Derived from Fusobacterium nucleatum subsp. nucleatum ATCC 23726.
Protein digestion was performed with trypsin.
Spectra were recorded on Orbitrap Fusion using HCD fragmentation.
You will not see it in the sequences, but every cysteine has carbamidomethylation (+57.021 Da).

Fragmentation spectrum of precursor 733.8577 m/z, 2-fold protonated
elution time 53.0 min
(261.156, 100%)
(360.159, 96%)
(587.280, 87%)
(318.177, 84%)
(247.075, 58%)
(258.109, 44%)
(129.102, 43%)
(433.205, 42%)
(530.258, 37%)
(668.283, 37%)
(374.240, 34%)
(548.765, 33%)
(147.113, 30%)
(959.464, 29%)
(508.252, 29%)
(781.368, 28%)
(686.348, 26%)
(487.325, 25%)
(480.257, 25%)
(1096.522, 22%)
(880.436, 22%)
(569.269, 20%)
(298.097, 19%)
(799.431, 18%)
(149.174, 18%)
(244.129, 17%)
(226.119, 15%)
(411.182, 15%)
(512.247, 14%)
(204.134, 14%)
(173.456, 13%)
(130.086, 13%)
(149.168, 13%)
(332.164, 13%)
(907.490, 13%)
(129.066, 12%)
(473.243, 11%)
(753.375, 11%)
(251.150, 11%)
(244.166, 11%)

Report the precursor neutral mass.
Result 1465.701 Da; calc: (m/z − 1.00728) × 2.

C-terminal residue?
K, that is, lysine.

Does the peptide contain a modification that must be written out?
The answer is yes: deamidation on N11.

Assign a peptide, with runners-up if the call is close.
- AGEIHCLVGPN[Deamidated]GGGK (98%)

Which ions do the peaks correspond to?
b2 129.066; y1-H2O 129.102; y1-NH3 130.086; y1 147.113; y2 204.134; y3-NH3 244.129; internal-IH 251.150; b3 258.109; y3 261.156; internal-HC 298.097; y4 318.177; internal-IHC 411.182; y5 433.205; a5 480.257; b5 508.252; y6 530.258; y11++ 548.765; y7 587.280; b6 668.283; y8 686.348; a7 753.375; b7 781.368; y9 799.431; b8 880.436; y10 959.464; y11 1096.522

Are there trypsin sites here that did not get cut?
No.